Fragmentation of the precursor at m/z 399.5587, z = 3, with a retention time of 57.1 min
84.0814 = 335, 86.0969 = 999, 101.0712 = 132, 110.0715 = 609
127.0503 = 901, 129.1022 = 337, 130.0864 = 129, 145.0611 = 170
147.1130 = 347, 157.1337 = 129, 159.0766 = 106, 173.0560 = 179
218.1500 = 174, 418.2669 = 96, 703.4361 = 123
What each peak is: 86.0969 (immonium L/I), 110.0715 (immonium H), 147.1130 (y1), 129.1022 (y1-H2O), 84.0814 (immonium K-NH3), 173.0560 (b2), 218.1500 (y2), 145.0611 (a2), 130.0864 (y1-NH3), 703.4361 (y7), 418.2669 (y4)
Best candidate: GDALHALTSLAK
Estimated confidence: highly likely, 90%
Modifications: none
Formula: C52H89N15O17
Monoisotopic mass: 1195.6561 Da
Error: -1.5 ppm
Explained intensity: 73%
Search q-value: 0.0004
Residues whose order the peaks leave open: G1-D2, A3-H5, A6-T8, S9-L10

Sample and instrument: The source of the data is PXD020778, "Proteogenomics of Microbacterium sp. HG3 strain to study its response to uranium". The biological source of the sample is Microbacterium sp. Proteins were proteolysed with trypsin. The spectra were recorded on Q Exactive HF.